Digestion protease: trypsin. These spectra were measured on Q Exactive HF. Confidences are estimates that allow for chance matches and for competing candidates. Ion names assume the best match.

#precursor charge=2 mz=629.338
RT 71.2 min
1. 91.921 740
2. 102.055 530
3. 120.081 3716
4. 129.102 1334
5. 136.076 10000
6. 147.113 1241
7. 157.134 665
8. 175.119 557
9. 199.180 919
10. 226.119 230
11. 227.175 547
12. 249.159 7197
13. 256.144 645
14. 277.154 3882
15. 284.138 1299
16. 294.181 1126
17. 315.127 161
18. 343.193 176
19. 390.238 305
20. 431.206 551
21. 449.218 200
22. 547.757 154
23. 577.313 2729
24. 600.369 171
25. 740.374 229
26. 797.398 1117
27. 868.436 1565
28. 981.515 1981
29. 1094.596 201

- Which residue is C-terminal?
  The residue is lysine (K).

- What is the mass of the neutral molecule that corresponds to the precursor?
  The m/z less the proton mass (1.00728), all multiplied by 2, is 1256.661 Da.

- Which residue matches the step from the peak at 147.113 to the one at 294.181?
  Peak-to-peak difference 147.068; matches phenylalanine (F), residue mass 147.068.

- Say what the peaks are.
  y1	147.113
y2	294.181
y4	577.313
y5	740.374
y6	797.398
y7	868.436
y8	981.515
y9	1094.596
b2	277.154
b3	390.238
y1-H2O	129.102
a2	249.159
int. LL-CO	199.180
int. LL	227.175
int. PW-CO	256.144
int. PW	284.138
int. PWF	431.206
imm F	120.081
imm Y	136.076

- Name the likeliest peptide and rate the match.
  YLLAGYPWFK
Match probability: 0.95

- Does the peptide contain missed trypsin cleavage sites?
  None were missed.

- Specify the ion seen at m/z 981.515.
  m/z 981.515 represents y8, namely the last 8 residues (LAGYPWFK), charge 1+.